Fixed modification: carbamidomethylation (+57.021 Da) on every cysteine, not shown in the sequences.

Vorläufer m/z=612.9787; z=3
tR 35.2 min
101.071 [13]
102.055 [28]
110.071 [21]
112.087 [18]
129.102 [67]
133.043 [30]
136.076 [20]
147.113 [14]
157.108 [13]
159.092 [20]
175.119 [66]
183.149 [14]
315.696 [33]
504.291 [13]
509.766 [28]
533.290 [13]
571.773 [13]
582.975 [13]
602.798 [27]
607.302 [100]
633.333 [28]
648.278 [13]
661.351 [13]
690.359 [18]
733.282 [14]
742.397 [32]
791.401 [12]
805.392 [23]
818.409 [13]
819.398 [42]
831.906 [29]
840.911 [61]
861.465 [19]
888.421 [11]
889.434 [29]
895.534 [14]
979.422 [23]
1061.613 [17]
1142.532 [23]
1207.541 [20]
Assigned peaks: 102.06 = E immonium; 112.09 = R-NH3 immonium; 133.04 = C(cam) immonium; 136.08 = Y immonium; 157.11 = y1-H2O; 159.09 = W immonium; 175.12 = y1; 315.70 = y4 2+; 504.29 = b4; 509.77 = y7 2+; 602.80 = y9 2+; 607.30 = prec-NH3 3+; 633.33 = b5; 690.36 = b6; 742.40 = y5-NH3; 791.40 = a7; 805.39 = y12 2+; 819.40 = b7; 831.91 = b13 2+; 840.91 = y13 2+; 979.42 = b8; 1207.54 = b10
Likeliest peptide: RAYLEGECVEWLRR
Confidence: 0.99
Elemental formula: C80H125N25O23S | Theoretical neutral mass: 1835.9101 Da | Bonds covered: 9 of 13 | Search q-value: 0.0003 | Protein: HLA class I histocompatibility antigen, B alpha chain (HLA-B, P01889) | Protein positions: 181-194 | Protein's organism: Homo sapiens | Measured neutral mass: 1835.914 Da

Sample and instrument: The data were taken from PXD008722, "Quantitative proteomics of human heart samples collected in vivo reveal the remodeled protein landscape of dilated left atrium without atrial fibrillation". Sampled organism(s): Homo sapiens. Sample conditions: material: right atrium biopsy; clinical group: mitral valve regurgitation; fraction: 7. Protease: trypsin. Data were collected with HCD fragmentation on Q Exactive.